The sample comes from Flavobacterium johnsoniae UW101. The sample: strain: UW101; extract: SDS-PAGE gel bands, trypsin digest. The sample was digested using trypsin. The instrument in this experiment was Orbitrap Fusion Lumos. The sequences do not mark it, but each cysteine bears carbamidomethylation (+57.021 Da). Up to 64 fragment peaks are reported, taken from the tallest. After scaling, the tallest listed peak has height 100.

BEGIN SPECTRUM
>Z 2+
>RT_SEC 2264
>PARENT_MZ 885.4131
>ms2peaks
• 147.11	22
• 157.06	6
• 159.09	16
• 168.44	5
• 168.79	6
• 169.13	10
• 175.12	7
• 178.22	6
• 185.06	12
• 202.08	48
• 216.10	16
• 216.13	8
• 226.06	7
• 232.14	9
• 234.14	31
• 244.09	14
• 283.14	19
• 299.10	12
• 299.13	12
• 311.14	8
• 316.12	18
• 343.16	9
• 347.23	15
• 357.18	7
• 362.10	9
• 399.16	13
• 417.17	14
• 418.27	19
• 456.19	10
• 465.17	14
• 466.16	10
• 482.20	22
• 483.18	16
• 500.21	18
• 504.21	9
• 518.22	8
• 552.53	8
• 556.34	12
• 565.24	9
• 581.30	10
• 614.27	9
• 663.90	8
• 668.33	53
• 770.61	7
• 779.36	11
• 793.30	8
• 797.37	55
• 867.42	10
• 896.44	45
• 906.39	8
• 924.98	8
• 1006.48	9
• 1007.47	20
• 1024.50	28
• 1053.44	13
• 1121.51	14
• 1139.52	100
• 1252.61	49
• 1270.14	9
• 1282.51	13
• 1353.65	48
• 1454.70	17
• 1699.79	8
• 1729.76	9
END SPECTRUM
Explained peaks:
y1 147.11
y2 234.14
y3 347.23
y4 418.27
y5 581.30
y6 668.33
y7 797.37
y8 896.44
y9 1024.50
y10 1139.52
y11 1252.61
y12 1353.65
y13 1454.70
b2 202.08
b3 316.12
b4 417.17
b5 518.22
y2-H2O 216.13
y7-H2O 779.36
y9-H2O 1006.48
y9-NH3 1007.47
y10-H2O 1121.51
b2-NH3 185.06
b3-NH3 299.10
b4-H2O 399.16
b5-H2O 500.21
b6-NH3 614.27
int(NT) 216.10
int(DQ) 244.09
int(DQV) 343.16
int(IDQ) 357.18
Best match: SNNTTIDQVESM[+31.9898]ALSK
Match confidence: high
Could also be: none
Molecular formula: C70H120N20O31S | Precursor error: -1.8 ppm | Intensity explained: 70% | Bond coverage: 14 of 15 | Protein's organism: Flavobacterium johnsoniae | Residues whose order the peaks leave open: S1-N2